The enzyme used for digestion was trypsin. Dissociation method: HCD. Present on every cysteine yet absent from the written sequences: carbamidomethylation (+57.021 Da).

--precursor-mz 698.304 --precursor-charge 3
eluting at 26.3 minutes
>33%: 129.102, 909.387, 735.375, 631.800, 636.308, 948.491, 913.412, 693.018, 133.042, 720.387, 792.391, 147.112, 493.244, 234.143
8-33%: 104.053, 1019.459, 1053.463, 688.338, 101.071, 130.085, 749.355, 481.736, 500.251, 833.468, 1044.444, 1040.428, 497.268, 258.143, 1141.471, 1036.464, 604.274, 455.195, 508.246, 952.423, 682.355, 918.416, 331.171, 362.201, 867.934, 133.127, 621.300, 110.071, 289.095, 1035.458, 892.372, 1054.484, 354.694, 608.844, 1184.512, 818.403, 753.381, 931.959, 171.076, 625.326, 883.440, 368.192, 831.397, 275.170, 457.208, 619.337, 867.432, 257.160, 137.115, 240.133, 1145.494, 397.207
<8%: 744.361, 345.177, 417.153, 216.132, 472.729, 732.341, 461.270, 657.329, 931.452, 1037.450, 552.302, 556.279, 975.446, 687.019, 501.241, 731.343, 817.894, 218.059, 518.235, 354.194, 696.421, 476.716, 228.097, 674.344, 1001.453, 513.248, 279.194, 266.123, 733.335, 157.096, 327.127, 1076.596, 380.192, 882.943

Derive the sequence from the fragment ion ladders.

The 3+ precursor ion, m/z 698.304, has neutral mass 2091.890 Da.

Beginning at water plus a proton (19.018), read the y ions from the C-terminus:
y1 147.112: +128.094 = K
y2 275.170: +128.058 = Q
y4 493.244: +218.074 = a mass that would fit A + M(+15.99), or M + S
y5 621.300: +128.056 = Q
y6 749.355: +128.055 = Q
y7 909.387: +160.032 = C(+57.02)
y8 1040.428: +131.041 = M
y9 1141.471: +101.043 = T
Between the last y ion and the whole peptide (MH+): 951.43 = an unread stretch

We read the b series from the N-terminus, starting from a proton (1.007):
b? 380.192: +379.185 = an unread stretch
b? 508.246: +128.054 = Q
b? 636.308: +128.062 = Q
b? 735.375: +99.067 = V
b? 792.391: +57.016 = G
b? 952.423: +160.032 = C(+57.02)
b? 1053.463: +101.040 = T
b? 1184.512: +131.049 = M

From these steps alone: [379.185]QQVGCTMCQQ[218.074]QK.

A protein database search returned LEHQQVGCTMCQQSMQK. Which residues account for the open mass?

Gap 379.185 -> LEH (379.186)
Gap 218.074 -> SM (218.073)
Total: 2091.896 Da calculated, 2091.890 Da from the precursor.

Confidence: 98%
Peak identities: 101.071 = imm. Q; 104.053 = imm. M; 110.071 = imm. H; 129.102 = y1-H2O+; 130.085 = y1-NH3+; 133.042 = imm. C(cam); 147.112 = y1+; 257.160 = y2-H2O+; 258.143 = y2-NH3+; 275.170 = y2+; 368.192 = b6++; 380.192 = b3+; 417.153 = int CQQ; 455.195 = y7++; 476.716 = b8++; 493.244 = y4+; 508.246 = b4+; 518.235 = b9-H2O++; 604.274 = y5-NH3+; 621.300 = y5+; 636.308 = b5+; 731.343 = y6-H2O+; 732.341 = y6-NH3+; 735.375 = b6+; 749.355 = y6+; 792.391 = b7+; 892.372 = y7-NH3+; 909.387 = y7+; 952.423 = b8+; 1035.458 = b9-H2O+; 1036.464 = b9-H2O+ iso1; 1040.428 = y8+; 1053.463 = b9+; 1141.471 = y9+; 1184.512 = b10+